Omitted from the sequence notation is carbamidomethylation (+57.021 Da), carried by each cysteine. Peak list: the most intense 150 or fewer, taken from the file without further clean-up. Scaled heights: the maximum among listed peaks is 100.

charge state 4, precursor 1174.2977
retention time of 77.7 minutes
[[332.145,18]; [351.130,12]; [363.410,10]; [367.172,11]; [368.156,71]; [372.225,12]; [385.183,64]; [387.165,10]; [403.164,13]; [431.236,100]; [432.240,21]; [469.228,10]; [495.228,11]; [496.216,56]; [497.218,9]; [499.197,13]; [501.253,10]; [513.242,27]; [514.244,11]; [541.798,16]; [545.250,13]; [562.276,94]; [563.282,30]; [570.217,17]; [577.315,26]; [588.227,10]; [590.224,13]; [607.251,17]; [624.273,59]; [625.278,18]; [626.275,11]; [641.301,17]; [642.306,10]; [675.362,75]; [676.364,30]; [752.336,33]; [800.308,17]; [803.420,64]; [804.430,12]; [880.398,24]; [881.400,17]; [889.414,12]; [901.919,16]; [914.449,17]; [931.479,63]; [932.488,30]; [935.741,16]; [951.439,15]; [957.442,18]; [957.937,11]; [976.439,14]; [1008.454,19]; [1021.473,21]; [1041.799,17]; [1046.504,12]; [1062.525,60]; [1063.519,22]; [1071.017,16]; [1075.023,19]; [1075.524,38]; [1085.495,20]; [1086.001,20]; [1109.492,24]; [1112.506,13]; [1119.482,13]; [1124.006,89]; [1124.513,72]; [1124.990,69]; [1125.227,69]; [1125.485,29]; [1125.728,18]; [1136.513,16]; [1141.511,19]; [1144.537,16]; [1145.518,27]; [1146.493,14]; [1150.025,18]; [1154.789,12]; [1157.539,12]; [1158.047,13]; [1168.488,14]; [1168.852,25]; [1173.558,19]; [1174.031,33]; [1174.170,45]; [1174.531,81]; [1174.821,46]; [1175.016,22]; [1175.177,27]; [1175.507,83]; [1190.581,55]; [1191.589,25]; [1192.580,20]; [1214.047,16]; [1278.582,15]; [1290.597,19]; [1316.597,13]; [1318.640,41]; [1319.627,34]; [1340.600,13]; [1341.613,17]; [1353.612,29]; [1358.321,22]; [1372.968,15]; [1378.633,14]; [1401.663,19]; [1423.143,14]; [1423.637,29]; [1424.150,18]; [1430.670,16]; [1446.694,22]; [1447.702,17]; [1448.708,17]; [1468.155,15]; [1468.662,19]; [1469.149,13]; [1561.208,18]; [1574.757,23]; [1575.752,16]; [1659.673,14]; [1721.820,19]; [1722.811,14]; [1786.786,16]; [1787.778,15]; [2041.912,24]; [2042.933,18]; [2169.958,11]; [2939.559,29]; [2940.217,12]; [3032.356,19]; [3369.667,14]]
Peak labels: 351.130 [b3-NH3], 368.156 [b3], 385.183 [int. QQQ], 431.236 [y3], 432.240 [y3 isotope], 496.216 [b4], 497.218 [b4 isotope], 501.253 [int. MQQL], 513.242 [int. QQQQ], 514.244 [int. QQQQ isotope], 545.250 [y4-NH3], 562.276 [y4], 563.282 [y4 isotope], 607.251 [b5-NH3], 624.273 [b5], 625.278 [b5 isotope], 675.362 [y5], 676.364 [y5 isotope], 752.336 [b6], 803.420 [y6], 804.430 [y6 isotope], 880.398 [b7], 881.400 [b7 isotope], 914.449 [y7-NH3], 931.479 [y7], 932.488 [y7 isotope], 957.442 [b15 2+], 957.937 [b15 2+ isotope], 1008.454 [b8], 1021.473 [b16 2+], 1062.525 [y8], 1063.519 [y8 isotope], 1071.017 [y16 2+], 1085.495 [b17 2+], 1086.001 [b17 2+ isotope], 1119.482 [b9-NH3], 1136.513 [b9], 1190.581 [y9], 1191.589 [y9 isotope], 1318.640 [y10], 1341.613 [b21 2+], 1423.143 [b22 2+], 1423.637 [b22 2+ isotope], 1424.150 [b22 2+ 2nd isotope], 1446.694 [y11], 1447.702 [y11 isotope], 1448.708 [y11 2nd isotope], 1574.757 [y12], 1575.752 [y12 isotope], 1721.820 [y13], 1722.811 [y13 isotope], 2041.912 [b16], 2169.958 [b17]
What it could be:
#1 [-17.0265]-QQQQQQQQQQQHQQQQQQQQQYQFQQQQMQQLMQQR: very high, 99%
Calculated monoisotopic mass: 4693.1396 Da | Share of listed intensity explained: 47% | Bonds covered: 24 of 35 | Protein's organism: Arabidopsis thaliana | Observed mass: 4693.162 Da

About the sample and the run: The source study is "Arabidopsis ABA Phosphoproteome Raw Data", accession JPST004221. Organism: Arabidopsis thaliana. Phosphopeptides enriched by HAMMOC (hydroxy acid-modified metal oxide chromatography); label-free quantification by data-dependent acquisition on a Q Exactive. Enzymatic digestion was performed using trypsin. Spectra were recorded on Q Exactive using HCD fragmentation.